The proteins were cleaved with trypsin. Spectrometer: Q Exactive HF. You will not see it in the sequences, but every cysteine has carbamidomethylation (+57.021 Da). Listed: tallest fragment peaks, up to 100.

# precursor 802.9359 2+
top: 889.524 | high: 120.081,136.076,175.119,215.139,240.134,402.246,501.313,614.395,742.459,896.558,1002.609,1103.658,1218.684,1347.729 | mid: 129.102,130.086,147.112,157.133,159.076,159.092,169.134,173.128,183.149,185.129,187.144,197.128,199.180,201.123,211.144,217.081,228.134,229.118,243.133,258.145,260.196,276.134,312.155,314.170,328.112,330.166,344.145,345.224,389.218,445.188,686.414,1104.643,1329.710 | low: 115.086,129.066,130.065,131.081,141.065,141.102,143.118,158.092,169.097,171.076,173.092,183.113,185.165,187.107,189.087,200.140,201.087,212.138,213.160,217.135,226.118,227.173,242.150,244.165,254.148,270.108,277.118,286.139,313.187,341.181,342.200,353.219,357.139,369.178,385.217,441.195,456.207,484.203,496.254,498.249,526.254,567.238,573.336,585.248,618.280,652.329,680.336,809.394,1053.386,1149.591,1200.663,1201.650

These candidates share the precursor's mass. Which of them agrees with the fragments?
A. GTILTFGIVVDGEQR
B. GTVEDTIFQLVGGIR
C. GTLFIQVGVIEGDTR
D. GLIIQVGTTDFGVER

Option: B; peptide: GTVEDTIFQLVGGIR. Matches among the b and y ions: 2 for A, 13 for B, 3 for C and 1 for D.

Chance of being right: 0.99
Peak assignments:
120.08: immonium F
131.08: a2
141.07: b2-H2O
158.09: y1-NH3
159.08: b2
173.13: internal-TV-CO
175.12: y1
183.11: internal-TV-H2O
185.17: internal-LV-CO
187.14: internal-TI-CO
189.09: internal-DT-CO
197.13: internal-TI-H2O
201.12: internal-TV
213.16: internal-LV
215.14: internal-TI
217.08: internal-DT
228.13: internal-GGI
229.12: internal-VE
240.13: b3-H2O
242.15: internal-QL
258.15: b3
276.13: internal-FQ
312.16: internal-TVE-H2O
330.17: internal-TVE
344.15: internal-VED
345.22: y3
369.18: b4-H2O
385.22: y4-NH3
389.22: internal-IFQ
402.25: y4
484.20: b5-H2O
501.31: y5
585.25: b6-H2O
614.40: y6
742.46: y7
889.52: y8
1002.61: y9
1103.66: y10
1200.66: y11-H2O
1201.65: y11-NH3
1218.68: y11
1329.71: y12-H2O
1347.73: y12